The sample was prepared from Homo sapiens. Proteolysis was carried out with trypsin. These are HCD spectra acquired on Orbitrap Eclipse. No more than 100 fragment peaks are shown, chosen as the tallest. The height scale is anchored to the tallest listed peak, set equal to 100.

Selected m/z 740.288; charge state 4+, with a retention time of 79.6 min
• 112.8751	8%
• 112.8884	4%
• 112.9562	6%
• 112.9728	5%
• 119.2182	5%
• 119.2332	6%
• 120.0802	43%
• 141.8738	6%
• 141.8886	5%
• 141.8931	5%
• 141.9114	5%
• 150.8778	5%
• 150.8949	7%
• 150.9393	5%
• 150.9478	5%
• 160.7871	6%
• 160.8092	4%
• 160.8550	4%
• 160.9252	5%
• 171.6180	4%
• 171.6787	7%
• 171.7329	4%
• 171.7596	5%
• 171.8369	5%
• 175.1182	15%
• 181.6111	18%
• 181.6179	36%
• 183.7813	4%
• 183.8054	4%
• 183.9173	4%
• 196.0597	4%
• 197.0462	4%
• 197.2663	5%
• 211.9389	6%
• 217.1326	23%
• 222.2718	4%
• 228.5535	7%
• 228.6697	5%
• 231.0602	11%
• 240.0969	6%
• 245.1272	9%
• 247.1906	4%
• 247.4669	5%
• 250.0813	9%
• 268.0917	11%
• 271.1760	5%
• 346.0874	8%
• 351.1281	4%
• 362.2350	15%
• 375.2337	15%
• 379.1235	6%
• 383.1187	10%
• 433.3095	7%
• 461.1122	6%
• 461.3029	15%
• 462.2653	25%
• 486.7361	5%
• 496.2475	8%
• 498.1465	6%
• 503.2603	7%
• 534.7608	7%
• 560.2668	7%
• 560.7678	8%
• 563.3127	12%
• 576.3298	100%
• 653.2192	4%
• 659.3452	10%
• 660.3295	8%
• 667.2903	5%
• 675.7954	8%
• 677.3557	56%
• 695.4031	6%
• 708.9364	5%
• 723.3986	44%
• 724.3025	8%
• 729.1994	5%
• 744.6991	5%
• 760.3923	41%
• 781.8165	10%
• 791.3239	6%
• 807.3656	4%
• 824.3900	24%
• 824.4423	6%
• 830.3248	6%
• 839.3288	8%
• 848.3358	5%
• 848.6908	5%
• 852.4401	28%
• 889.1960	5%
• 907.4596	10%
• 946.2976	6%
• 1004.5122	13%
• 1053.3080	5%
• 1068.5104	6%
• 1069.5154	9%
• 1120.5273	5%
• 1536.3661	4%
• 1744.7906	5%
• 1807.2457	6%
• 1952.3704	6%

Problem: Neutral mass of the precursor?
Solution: (m/z − 1.00728) × 4 = 2957.123 Da.

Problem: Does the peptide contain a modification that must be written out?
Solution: Yes, the following: a TMTpro tag on the N-terminus, phosphorylation on S6, phosphorylation on S7 and oxidation on M16.

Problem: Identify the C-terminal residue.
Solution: Arginine, R.

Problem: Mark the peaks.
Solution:
y1+ +R: 175.12
y3+ +SL: 375.23
y4+ +S: 462.27
y5+ +T: 563.31
y6+ +N: 677.36
y7+ +M(+15.99): 824.39
y9+ +PF: 1068.51
y9++: 534.76
b1+ +(+304.21)-G: 362.24
b2+ +V: 461.30
b3+ +D: 576.33
b4+ +F: 723.40
b5+ +E: 852.44
y2-NH3+: 271.18
y6-H2O+: 659.35
y6-NH3+: 660.33
y7-CH4SO+: 760.39
y7-NH3+: 807.37
y8-CH4SO+: 907.46
y9-CH4SO+: 1004.51
a2+: 433.31
a4+: 695.40
a5+: 824.44
int PF-CO: 217.13
int DD: 231.06
int PF: 245.13
int DDD: 346.09
int DDDD: 461.11
imm(F): 120.08

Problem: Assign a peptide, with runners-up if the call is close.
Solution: (+304.21)-GVDFES(+79.97)S(+79.97)EDDDDDPFM(+15.99)NTSSLR
Assignment confidence: confident

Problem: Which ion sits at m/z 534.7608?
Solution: At m/z 534.7608: y9++, corresponding to the last 9 residues (PFMNTSSLR), charge 2+.

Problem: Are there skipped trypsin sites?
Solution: No site was missed.

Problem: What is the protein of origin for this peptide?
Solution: Double-strand break repair protein MRE11 (MRE11, P49959), residues 683 to 704.